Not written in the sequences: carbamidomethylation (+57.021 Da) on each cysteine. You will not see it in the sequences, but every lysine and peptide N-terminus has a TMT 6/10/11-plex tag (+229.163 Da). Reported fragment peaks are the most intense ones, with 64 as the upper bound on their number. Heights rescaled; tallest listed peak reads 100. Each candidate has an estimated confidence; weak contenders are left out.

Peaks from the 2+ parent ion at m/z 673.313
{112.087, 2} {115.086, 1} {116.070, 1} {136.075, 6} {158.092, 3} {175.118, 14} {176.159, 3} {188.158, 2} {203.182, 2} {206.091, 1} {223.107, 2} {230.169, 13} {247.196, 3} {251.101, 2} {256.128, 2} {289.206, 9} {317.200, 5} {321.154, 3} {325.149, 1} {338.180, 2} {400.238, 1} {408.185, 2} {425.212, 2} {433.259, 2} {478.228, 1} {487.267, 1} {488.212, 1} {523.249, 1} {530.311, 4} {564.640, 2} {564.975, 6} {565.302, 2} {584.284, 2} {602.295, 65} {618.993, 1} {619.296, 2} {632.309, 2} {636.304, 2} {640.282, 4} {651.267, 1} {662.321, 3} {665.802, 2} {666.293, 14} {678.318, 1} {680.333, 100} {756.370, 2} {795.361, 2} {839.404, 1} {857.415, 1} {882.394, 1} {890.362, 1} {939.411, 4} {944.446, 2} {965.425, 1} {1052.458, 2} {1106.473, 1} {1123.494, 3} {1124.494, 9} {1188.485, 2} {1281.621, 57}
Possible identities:
1. SM[+15.9949]SDPGTSYR | firm, 99%
Modified residues: oxidation on M2 | Elemental formula: C52[13C]4H89N14[15N]O21S | Protein's organism: Nematostella vectensis | Observed mass: 1344.611 Da | Specificity: one end was not made by the enzyme
Explained peaks: y6 at 680.33 | b4-CH4SO at 602.30 | y1 at 175.12 | b4 at 666.29 | cleaved tag at 230.17 | a1 at 289.21 | immonium Y at 136.08 | b1 at 317.20 | y6-H2O at 662.32 | y2-NH3 at 321.15 | y1-NH3 at 158.09 | int(SY-CO) at 223.11 | immonium R-NH3 at 112.09 | b8-CH4SO at 944.45 | y2 at 338.18 | y3 at 425.21 | int(PGT) at 256.13 | y7 at 795.36 | b6-CH4SO at 756.37 | int(SY) at 251.10 | y3-NH3 at 408.19 | b3-CH4SO at 487.27 | y8 at 882.39 | y9-CH4SO at 965.43 | b2-CH4SO at 400.24 | b7-CH4SO at 857.42

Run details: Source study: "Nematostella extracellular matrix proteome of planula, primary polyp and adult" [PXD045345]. The biological source of the sample is Nematostella vectensis. Sample conditions: material: decellularized mesoglea (extracellular matrix). The peptides result from digestion with trypsin. Which instrument? Q Exactive.